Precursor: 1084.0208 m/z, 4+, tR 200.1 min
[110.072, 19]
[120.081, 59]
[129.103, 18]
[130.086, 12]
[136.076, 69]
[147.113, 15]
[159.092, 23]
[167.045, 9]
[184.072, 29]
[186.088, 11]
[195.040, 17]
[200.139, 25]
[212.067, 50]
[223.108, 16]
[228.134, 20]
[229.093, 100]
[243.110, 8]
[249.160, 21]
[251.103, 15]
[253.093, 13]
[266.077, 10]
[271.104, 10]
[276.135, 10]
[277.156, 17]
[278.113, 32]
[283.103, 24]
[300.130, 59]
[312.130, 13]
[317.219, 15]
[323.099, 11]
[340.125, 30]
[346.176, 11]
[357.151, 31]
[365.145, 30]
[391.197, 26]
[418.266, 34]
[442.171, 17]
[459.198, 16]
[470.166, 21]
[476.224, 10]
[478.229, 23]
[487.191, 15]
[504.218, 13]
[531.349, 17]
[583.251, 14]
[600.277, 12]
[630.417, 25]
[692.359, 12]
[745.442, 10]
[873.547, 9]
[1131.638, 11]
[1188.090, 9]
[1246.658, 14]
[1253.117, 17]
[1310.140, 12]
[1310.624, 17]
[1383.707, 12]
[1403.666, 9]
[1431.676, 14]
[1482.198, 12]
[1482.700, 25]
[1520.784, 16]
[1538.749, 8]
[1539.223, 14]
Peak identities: 147.113: y1, 317.219: y3, 418.266: y4, 531.349: y5, 630.417: y6, 745.442: y7, 873.547: y8, 1131.638: y10, 1246.658: y11, 1383.707: y12, 692.359: y12++, 1520.784: y13, 1188.090: y21++, 1310.140: y23++, 1431.676: y25++, 1482.198: y26++, 1538.749: y27++, 229.093: b2, 300.130: b3, 357.151: b4, 504.218: b5, 129.103: y1-H2O, 130.086: y1-NH3, 212.067: b2-NH3, 283.103: b3-NH3, 340.125: b4-NH3, 487.191: b5-NH3, 600.277: b6-NH3, 476.224: a5, 186.088: NA internal, 200.139: NI-CO internal, 223.108: SY-CO internal, 228.134: NI internal, 243.110: NAG internal, 249.160: IY-CO internal, 251.103: SY internal, 253.093: HD internal, 276.135: AGF internal, 277.156: IY internal, 278.113: YN internal, 365.145: SYN internal, 391.197: YNI internal, 478.229: LSYN internal, 110.072: imm H, 120.081: imm F, 136.076: imm Y, 159.092: imm W, 1482.700: y26++ M+1
ID: NNAGFLSYNIYLTGWDESQANHFAVHHDEEKDVITGLK (very high)
Modifications: none | Formula: C194H282N52O62 | Monoisotopic mass: 4332.0512 Da | Error: +0.7 ppm | Intensity explained: 82% | Bond coverage: 20 of 37 | Protein match: NADPH oxidase 2 (CYBB, P04839) | Residues: 469-506 | Precursor neutral mass: 4332.054 Da | Order not fixed by the main ion series: L6-Y11, G14-W15, D16-E17, S18-V25, G36-L37

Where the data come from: Taxon: Homo sapiens. The sample: material: peripheral blood mononuclear cells; treatment: inflammatory stimulation; extract: cytoplasmic protein fraction; method: Q Exactive, shotgun LC-MS/MS. Protease used: trypsin. The peptide ions were fragmented by HCD.